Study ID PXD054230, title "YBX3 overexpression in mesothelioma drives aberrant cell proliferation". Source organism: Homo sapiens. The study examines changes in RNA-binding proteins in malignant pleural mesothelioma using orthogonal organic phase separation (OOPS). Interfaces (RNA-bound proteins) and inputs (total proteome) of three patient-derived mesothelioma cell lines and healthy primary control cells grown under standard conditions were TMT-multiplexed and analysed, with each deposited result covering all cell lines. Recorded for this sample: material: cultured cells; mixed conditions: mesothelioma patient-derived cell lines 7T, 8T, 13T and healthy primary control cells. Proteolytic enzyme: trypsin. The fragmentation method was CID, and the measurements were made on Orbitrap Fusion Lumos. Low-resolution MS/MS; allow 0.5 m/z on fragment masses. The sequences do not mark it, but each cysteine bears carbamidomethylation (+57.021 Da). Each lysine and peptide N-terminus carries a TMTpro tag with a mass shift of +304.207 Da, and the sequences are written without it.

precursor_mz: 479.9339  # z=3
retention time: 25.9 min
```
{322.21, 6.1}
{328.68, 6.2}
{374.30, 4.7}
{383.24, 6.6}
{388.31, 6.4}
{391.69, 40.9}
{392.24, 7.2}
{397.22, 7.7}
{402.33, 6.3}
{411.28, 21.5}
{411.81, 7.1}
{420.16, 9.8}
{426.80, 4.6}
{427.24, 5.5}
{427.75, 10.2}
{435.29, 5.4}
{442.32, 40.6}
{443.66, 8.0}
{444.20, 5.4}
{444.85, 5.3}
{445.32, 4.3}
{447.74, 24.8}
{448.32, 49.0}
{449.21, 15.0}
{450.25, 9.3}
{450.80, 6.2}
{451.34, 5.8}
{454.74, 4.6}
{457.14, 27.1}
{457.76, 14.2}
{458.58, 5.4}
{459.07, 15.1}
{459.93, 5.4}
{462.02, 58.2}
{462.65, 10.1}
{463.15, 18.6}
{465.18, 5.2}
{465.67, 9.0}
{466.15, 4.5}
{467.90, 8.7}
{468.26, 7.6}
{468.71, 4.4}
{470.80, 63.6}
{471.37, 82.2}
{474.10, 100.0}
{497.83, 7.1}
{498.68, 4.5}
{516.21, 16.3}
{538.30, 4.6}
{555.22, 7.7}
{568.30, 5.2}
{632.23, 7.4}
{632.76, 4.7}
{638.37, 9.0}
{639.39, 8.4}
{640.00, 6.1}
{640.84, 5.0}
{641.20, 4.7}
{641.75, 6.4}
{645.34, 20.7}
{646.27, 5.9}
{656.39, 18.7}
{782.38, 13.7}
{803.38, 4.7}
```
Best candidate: HLTHENVQR (secure)
Theoretical neutral mass: 1436.7809 Da; Precursor error: -0.7 ppm; Matched intensity: 37%; Backbone bonds with an ion: 5 of 8; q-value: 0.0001; Neutral mass: 1436.780 Da; Order not shown by the fragments: H1-T3, Q8-R9
Fragment ions: y6(2+) at 391.69, b4(2+) at 397.22, y3 at 402.33, y7(2+) or b1 at 442.32, b5(2+) at 462.02, parent-18(3+) at 474.10, y4 at 516.21, b7(2+) at 568.30, b3-18 at 638.37, y5 at 645.34, y5+i at 646.27, b3 at 656.39, y6 at 782.38